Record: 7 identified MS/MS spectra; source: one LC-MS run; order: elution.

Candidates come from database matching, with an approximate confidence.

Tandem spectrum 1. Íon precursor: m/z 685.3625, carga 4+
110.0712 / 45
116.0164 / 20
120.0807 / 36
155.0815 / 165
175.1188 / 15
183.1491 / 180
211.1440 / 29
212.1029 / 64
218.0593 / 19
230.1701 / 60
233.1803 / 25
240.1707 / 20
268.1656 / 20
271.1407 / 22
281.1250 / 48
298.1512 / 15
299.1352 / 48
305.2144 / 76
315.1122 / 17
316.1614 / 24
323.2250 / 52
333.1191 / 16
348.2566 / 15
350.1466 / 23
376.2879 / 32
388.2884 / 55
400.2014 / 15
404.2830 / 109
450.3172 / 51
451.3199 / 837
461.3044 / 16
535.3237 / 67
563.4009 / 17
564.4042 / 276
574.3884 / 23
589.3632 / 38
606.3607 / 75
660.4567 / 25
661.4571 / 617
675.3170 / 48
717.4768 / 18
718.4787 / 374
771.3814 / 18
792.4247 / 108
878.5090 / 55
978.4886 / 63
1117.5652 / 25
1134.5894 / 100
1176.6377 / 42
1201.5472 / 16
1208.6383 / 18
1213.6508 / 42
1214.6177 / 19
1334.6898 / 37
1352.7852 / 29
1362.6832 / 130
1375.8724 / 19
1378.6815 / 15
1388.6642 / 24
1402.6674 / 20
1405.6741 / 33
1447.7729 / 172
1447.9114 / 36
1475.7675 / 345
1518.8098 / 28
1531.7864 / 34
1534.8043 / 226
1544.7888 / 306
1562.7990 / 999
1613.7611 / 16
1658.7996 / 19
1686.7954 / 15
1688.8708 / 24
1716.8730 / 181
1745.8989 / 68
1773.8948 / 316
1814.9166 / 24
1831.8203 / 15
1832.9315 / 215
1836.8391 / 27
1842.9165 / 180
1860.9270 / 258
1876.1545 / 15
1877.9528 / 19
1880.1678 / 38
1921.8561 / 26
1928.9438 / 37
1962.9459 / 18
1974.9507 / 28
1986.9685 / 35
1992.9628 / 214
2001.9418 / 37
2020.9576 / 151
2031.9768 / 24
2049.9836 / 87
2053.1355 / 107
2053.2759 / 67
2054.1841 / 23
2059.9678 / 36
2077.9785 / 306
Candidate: [TMTpro]-VMAADADRPMLSPGGSC[Carbamidomethyl]GPIK[TMTpro] (prob. 99%)
Modifications: a TMTpro tag on the N-terminus, carbamidomethylation on C17 and a TMTpro tag on K21; Mass error: -0.1 ppm
Peak labels: internal PG = 155.0815, internal PI-CO = 183.1491, internal PI = 211.1440, internal PGG = 212.1029, internal C[Carbamidomethyl]G = 218.0593, internal GPI = 268.1656, internal SPGG = 299.1352, whole tag = 305.2144, internal C[Carbamidomethyl]GP = 315.1122, a1+ = 376.2879, b1+ = 404.2830, y1+ = 451.3199, b2+ = 535.3237, y2+ = 564.4042, b3+ = 606.3607, y3+ = 661.4571, y4+ = 718.4787, b5+ = 792.4247, y5+ = 878.5090, b7+ = 978.4886, b8-NH3+ = 1117.5652, b8+ = 1134.5894, y9+ = 1176.6377, b9-NH3+ = 1214.6177, a10+ = 1334.6898, b10+ = 1362.6832, a11+ = 1447.7729, b11+ = 1475.7675, a12+ = 1534.8043, b12-H2O+ = 1544.7888, b12+ = 1562.7990, a14+ = 1688.8708, b14+ = 1716.8730, a15+ = 1745.8989, b15+ = 1773.8948, a16+ = 1832.9315, b16-H2O+ = 1842.9165, b16+ = 1860.9270, a17+ = 1992.9628, b17+ = 2020.9576, a18+ = 2049.9836, b18-H2O+ = 2059.9678, b18+ = 2077.9785

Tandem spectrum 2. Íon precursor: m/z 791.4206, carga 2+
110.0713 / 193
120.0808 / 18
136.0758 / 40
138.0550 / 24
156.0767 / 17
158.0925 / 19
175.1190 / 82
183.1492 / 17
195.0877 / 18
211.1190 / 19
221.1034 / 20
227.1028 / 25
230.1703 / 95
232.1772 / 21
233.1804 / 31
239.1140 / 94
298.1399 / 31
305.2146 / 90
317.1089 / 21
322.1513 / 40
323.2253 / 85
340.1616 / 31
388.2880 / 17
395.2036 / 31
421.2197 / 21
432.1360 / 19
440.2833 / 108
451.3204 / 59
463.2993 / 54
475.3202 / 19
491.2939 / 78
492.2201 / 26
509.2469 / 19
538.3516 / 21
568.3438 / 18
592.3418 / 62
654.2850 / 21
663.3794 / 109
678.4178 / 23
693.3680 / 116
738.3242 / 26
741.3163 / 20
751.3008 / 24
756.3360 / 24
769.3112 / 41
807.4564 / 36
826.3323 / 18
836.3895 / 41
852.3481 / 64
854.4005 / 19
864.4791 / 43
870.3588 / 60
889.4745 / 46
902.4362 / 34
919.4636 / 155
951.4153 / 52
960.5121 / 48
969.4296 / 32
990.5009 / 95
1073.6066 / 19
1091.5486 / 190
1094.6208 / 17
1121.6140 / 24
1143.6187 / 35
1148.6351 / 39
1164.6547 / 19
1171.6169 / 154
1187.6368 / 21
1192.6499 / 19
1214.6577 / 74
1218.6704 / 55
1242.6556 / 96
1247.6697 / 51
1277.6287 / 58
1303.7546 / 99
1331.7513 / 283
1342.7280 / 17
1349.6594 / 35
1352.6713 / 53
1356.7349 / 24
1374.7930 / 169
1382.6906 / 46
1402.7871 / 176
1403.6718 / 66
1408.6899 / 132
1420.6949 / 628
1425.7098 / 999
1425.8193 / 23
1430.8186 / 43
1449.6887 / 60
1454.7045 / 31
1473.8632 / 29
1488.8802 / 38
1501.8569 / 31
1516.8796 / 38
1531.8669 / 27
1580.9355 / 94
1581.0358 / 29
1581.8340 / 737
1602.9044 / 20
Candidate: [TMTpro]-WTAPEALNYGR (prob. 99%)
Modifications: a TMTpro tag on the N-terminus; Mass error: -0.3 ppm
Peak labels: Y immonium = 136.0758, y1-NH3+ = 158.0925, y1+ = 175.1190, whole tag = 305.2146, y3+ = 395.2036, a1+ = 463.2993, b1+ = 491.2939, y4-NH3+ = 492.2201, y4+ = 509.2469, b2+ = 592.3418, b3+ = 663.3794, y6+ = 693.3680, b5+ = 889.4745, y8-NH3+ = 902.4362, y8+ = 919.4636, b6+ = 960.5121, y9+ = 990.5009, y10+ = 1091.5486, b8+ = 1187.6368, p+ = 1581.8340

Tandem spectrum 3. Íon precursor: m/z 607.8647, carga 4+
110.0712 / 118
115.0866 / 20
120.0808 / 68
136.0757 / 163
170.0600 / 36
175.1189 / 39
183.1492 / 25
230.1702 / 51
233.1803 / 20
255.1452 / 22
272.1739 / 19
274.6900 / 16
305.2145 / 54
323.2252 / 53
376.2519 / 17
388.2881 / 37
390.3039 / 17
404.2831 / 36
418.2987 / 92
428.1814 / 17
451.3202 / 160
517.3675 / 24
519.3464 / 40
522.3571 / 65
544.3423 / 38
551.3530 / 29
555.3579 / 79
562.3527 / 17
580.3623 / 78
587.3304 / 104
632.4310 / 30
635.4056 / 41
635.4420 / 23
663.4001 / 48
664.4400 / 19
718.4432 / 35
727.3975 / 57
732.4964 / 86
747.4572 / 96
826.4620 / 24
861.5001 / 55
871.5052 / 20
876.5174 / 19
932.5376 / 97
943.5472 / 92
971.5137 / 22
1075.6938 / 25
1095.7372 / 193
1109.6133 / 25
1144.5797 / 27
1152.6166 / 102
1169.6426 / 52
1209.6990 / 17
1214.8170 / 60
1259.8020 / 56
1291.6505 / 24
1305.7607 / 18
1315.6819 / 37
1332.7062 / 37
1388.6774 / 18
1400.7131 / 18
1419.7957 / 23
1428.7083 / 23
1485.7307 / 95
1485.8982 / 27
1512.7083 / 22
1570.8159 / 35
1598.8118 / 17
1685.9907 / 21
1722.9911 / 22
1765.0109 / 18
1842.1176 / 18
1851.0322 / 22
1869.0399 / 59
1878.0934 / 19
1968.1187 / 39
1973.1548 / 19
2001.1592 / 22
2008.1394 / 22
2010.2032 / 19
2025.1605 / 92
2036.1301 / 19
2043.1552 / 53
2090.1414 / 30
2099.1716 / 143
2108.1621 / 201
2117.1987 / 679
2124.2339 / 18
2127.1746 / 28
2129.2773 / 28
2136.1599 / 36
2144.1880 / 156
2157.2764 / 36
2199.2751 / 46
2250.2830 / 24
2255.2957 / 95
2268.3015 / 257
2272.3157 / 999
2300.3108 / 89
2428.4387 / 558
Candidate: [TMTpro]-VFLK[TMTpro]YPESLRPAFPR (prob. 99%)
Modifications: a TMTpro tag on the N-terminus and a TMTpro tag on K4; Mass error: +0.4 ppm
Peak labels: F immonium = 120.0808, Y immonium = 136.0757, y1+ = 175.1189, y2-NH3+ = 255.1452, y2+ = 272.1739, whole tag = 305.2145, b1+ = 404.2831, b2+ = 551.3530, y5+ = 587.3304, b3+ = 664.4400, y8+ = 943.5472, y10-NH3+ = 1152.6166, y10+ = 1169.6426, b5+ = 1259.8020, y11-NH3+ = 1315.6819, y11+ = 1332.7062, b7+ = 1485.8982, y12+ = 1765.0109, b10+ = 1842.1176, y13+ = 1878.0934, y14-NH3+ = 2008.1394, b12+ = 2010.2032, y14+ = 2025.1605, a13+ = 2129.2773, b13+ = 2157.2764, p+ = 2428.4387

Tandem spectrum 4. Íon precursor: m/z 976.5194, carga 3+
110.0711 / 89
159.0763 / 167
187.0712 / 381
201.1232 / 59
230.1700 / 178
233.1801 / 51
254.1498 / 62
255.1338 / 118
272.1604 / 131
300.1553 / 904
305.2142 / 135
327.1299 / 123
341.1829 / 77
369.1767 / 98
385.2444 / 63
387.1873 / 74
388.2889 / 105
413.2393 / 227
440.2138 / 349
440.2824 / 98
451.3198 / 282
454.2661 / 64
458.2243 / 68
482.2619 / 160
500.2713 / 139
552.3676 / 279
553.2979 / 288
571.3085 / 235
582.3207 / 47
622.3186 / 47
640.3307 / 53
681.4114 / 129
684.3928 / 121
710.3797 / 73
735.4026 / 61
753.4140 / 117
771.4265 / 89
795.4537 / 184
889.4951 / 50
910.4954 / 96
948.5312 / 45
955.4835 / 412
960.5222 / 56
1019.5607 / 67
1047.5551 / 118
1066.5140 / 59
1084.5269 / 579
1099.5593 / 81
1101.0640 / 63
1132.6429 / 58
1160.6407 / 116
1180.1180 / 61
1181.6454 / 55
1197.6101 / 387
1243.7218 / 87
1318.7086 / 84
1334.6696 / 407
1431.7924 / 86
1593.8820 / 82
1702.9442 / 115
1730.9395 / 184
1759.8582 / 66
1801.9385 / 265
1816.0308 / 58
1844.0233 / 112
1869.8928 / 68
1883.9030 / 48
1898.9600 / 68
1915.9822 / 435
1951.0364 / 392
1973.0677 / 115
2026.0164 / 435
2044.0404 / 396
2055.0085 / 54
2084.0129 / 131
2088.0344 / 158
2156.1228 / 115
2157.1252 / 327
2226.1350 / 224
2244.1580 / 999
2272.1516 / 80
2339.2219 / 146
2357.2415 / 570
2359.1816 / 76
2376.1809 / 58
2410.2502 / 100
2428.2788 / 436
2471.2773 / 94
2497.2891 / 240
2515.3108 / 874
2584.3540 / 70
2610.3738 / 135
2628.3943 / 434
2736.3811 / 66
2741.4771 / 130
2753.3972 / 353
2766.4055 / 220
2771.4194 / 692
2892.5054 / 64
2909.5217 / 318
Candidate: [TMTpro]-DALLSALSIQNYHLEC[Carbamidomethyl]NETK[TMTpro] (prob. 90%)
Modifications: a TMTpro tag on the N-terminus, carbamidomethylation on C16 and a TMTpro tag on K20; Mass error: +0.3 ppm
Peak labels: H immonium = 110.0711, whole tag = 305.2142, y1+ = 451.3198, y2+ = 552.3676, y3+ = 681.4114, y4+ = 795.4537, y5+ = 955.4835, y6-H2O+ = 1066.5140, y6+ = 1084.5269, y7+ = 1197.6101, y8+ = 1334.6696, b12+ = 1593.8820, a13+ = 1702.9442, b13+ = 1730.9395, a14+ = 1816.0308, b14+ = 1844.0233, b15+ = 1973.0677, b18+ = 2376.1809

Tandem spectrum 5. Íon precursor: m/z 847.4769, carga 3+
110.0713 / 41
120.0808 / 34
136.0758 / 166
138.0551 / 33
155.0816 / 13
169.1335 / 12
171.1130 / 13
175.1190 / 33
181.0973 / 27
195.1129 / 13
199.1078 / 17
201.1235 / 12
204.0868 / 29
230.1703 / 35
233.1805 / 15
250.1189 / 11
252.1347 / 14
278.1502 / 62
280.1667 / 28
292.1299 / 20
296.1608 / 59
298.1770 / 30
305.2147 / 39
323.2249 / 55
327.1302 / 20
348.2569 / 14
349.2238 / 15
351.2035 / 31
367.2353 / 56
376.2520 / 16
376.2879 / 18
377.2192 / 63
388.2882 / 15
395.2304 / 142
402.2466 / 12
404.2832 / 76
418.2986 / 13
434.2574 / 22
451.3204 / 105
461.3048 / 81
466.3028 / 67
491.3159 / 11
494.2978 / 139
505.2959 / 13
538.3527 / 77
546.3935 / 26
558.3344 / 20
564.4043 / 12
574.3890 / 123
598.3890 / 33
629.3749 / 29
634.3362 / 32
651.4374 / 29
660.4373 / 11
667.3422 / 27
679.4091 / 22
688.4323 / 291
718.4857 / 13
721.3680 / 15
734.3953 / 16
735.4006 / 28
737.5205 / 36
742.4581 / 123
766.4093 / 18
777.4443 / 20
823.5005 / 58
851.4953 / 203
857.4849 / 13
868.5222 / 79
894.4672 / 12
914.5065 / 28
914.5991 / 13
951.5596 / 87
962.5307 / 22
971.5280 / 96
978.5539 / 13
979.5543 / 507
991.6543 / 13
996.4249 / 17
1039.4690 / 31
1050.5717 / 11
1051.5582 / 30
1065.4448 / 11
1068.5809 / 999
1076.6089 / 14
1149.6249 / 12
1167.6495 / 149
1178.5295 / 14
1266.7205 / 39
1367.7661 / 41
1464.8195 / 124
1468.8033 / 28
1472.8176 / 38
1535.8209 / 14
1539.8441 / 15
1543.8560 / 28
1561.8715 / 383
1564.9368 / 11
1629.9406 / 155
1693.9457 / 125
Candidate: [TMTpro]-VGINYQPPTVVPGGDLARVQR (prob. 99%)
Modifications: a TMTpro tag on the N-terminus; Mass error: -4.2 ppm
Peak labels: Y immonium = 136.0758, internal PG = 155.0816, internal GI = 171.1130, y1+ = 175.1190, internal PT-H2O = 181.0973, internal PP = 195.1129, internal PT = 199.1078, internal TV = 201.1235, internal PPT-H2O = 278.1502, internal YQ = 292.1299, internal PPT = 296.1608, internal PTV = 298.1770, whole tag = 305.2147, internal PGGD = 327.1302, a1+ = 376.2879, y3+ = 402.2466, b1+ = 404.2832, b2+ = 461.3048, internal PPTVV = 494.2978, a3+ = 546.3935, y4+ = 558.3344, b3+ = 574.3890, y5+ = 629.3749, a4+ = 660.4373, b4+ = 688.4323, y6+ = 742.4581, a5+ = 823.5005, b5+ = 851.4953, y7+ = 857.4849, y8+ = 914.5065, b6-NH3+ = 962.5307, y9+ = 971.5280, b6+ = 979.5543, y10-H2O+ = 1050.5717, y10-NH3+ = 1051.5582, y10+ = 1068.5809, b7+ = 1076.6089, y11-H2O+ = 1149.6249, y11+ = 1167.6495, y12+ = 1266.7205, y13+ = 1367.7661, y14+ = 1464.8195, b11+ = 1472.8176, y15-H2O+ = 1543.8560, y15+ = 1561.8715

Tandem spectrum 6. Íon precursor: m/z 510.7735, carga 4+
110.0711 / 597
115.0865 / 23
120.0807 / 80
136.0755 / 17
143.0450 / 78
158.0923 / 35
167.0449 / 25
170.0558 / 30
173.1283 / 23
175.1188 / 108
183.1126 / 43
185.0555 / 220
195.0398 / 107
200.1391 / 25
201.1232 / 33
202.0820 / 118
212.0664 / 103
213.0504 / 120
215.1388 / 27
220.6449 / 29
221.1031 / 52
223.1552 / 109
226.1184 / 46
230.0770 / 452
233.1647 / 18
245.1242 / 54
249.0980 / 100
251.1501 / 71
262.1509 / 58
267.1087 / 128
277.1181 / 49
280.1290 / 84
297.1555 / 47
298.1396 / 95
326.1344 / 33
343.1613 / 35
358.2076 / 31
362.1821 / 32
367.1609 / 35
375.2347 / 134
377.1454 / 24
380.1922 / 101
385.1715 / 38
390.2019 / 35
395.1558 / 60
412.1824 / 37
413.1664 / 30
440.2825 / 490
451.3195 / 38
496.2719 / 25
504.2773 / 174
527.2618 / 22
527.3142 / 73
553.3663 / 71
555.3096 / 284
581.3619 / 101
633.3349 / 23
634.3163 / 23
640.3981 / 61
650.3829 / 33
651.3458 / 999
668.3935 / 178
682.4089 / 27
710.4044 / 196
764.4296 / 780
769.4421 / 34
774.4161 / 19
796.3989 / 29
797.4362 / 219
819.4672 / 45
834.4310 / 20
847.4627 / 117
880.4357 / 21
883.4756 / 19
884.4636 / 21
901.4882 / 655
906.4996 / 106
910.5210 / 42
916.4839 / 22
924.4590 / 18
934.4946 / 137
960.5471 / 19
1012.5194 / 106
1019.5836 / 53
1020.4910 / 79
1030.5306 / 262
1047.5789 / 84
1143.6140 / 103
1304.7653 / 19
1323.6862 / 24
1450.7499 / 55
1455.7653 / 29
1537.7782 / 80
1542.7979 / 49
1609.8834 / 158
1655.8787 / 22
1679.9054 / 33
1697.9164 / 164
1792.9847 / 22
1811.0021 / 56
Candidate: [TMTpro]-DNLSYIEHIFEISR (prob. 99%)
Modifications: a TMTpro tag on the N-terminus; Mass error: +0.0 ppm
Peak labels: H immonium = 110.0711, F immonium = 120.0807, Y immonium = 136.0755, y1-NH3+ = 158.0923, internal LS-CO = 173.1283, y1+ = 175.1188, internal LS-H2O = 183.1126, internal LS = 201.1232, internal HI-CO = 223.1552, y2-NH3+ = 245.1242, internal EH-H2O = 249.0980, internal HI = 251.1501, y2+ = 262.1509, internal EH = 267.1087, internal FE = 277.1181, y3-NH3+ = 358.2076, internal IEH-H2O = 362.1821, y3+ = 375.2347, internal IEH = 380.1922, internal IFE = 390.2019, y4+ = 504.2773, internal EHIF = 527.2618, y5-H2O+ = 633.3349, y5-NH3+ = 634.3163, y5+ = 651.3458, y6+ = 764.4296, b5-NH3+ = 880.4357, y7-H2O+ = 883.4756, y7-NH3+ = 884.4636, y7+ = 901.4882, y8-H2O+ = 1012.5194, y8+ = 1030.5306, y9+ = 1143.6140

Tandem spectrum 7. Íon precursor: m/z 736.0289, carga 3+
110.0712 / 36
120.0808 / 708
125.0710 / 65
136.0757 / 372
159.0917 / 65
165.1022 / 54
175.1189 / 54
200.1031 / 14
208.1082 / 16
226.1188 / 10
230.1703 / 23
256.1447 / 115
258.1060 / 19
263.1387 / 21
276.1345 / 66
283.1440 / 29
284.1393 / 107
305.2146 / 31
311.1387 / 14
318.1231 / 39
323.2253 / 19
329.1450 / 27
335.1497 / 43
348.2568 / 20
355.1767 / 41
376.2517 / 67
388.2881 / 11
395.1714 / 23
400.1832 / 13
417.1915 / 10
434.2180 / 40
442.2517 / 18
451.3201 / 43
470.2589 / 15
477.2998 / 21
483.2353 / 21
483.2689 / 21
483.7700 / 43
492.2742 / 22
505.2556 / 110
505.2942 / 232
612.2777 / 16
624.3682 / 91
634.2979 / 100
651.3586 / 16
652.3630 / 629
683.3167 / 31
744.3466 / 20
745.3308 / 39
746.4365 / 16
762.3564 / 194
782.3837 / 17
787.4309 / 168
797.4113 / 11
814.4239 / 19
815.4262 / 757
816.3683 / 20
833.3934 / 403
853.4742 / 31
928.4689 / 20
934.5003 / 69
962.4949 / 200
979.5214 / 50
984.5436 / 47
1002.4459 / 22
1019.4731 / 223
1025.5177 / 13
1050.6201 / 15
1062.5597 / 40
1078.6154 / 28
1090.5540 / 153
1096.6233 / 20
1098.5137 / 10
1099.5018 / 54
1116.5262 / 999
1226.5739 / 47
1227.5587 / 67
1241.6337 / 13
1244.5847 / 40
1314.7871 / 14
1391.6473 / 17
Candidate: [TMTpro]-AEFYFQPWAQEAVC[Carbamidomethyl]R (prob. 99%)
Modifications: a TMTpro tag on the N-terminus and carbamidomethylation on C14; Mass error: +0.5 ppm
Peak labels: F immonium = 120.0808, Y immonium = 136.0757, W immonium = 159.0917, y1+ = 175.1189, internal AQ = 200.1031, internal QP = 226.1188, internal PW-CO = 256.1447, internal FQ = 276.1345, internal FY-CO = 283.1440, internal PW = 284.1393, whole tag = 305.2146, internal FY = 311.1387, y2-NH3+ = 318.1231, internal AQE = 329.1450, y2+ = 335.1497, a1+ = 348.2568, internal PWA = 355.1767, b1+ = 376.2517, internal AQEA = 400.1832, y3-NH3+ = 417.1915, y3+ = 434.2180, a2+ = 477.2998, internal QPWA = 483.2353, y4+ = 505.2556, b2+ = 505.2942, internal PWAQE = 612.2777, a3+ = 624.3682, y5+ = 634.2979, b3+ = 652.3630, internal PWAQEA = 683.3167, y6-H2O+ = 744.3466, y6-NH3+ = 745.3308, y6+ = 762.3564, a4+ = 787.4309, b4-H2O+ = 797.4113, b4+ = 815.4262, y7-NH3+ = 816.3683, y7+ = 833.3934, a5+ = 934.5003, b5+ = 962.4949, y8-NH3+ = 1002.4459, y8+ = 1019.4731, a6+ = 1062.5597, b6+ = 1090.5540, y9-H2O+ = 1098.5137, y9-NH3+ = 1099.5018, y9+ = 1116.5262, y10-H2O+ = 1226.5739, y10-NH3+ = 1227.5587, y10+ = 1244.5847, y11+ = 1391.6473

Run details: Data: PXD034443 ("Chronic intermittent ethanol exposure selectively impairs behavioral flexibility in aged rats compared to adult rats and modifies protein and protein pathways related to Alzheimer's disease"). The sample was obtained from Rattus norvegicus. Sample details: material: hippocampus; time: young adult (8 weeks old at start); tmt mix: ethanol gavage and water gavage rats; fraction: 6. Proteins were cut into peptides with trypsin. The experiment used Q Exactive HF as its mass spectrometer.